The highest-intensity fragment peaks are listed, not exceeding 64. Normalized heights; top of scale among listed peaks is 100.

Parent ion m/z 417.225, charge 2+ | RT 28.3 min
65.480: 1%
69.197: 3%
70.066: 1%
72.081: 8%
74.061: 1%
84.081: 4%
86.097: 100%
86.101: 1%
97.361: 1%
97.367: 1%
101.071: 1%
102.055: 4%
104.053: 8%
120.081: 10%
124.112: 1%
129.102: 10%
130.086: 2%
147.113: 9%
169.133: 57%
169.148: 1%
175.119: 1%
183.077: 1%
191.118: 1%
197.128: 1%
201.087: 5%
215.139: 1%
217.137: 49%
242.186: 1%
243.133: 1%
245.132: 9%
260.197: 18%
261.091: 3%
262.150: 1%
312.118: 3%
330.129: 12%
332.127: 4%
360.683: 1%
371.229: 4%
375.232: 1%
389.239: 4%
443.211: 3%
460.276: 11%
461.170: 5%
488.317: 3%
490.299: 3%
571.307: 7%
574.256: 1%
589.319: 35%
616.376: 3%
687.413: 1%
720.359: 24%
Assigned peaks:
| m/z | ion |
|---|---|
| 84.08 | K-NH3 immonium |
| 86.10 | L/I immonium |
| 102.06 | E immonium |
| 104.05 | M immonium |
| 129.10 | y1-H2O |
| 130.09 | y1-NH3 |
| 147.11 | y1 |
| 183.08 | internal EA-H2O |
| 201.09 | internal EA |
| 215.14 | internal EL-CO |
| 217.14 | a2 |
| 242.19 | y2-H2O |
| 243.13 | internal EL |
| 245.13 | b2 |
| 260.20 | y2 |
| 261.09 | internal ME |
| 312.12 | internal EAE-H2O |
| 330.13 | internal EAE |
| 332.13 | internal MEA |
| 360.68 | y6^2+ |
| 371.23 | y3-H2O |
| 389.24 | y3 |
| 443.21 | internal EAEL |
| 460.28 | y4 |
| 461.17 | internal MEAE |
| 571.31 | y5-H2O |
| 574.26 | b5 |
| 589.32 | y5 |
| 720.36 | y6 |
First choice: LMEAELK, almost certain
Mods: none
Protein match: Phosphoglycerate kinase (pgk, A1B3B8)
Position in protein: 171-177
Species: Paracoccus denitrificans
Order not fixed by the main ion series: none

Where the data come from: Organism of origin: Paracoccus denitrificans SD1. Recorded for this sample: material: cells. Cleaved with trypsin. The instrument in this experiment was Orbitrap Exploris 480; ions were fragmented by HCD.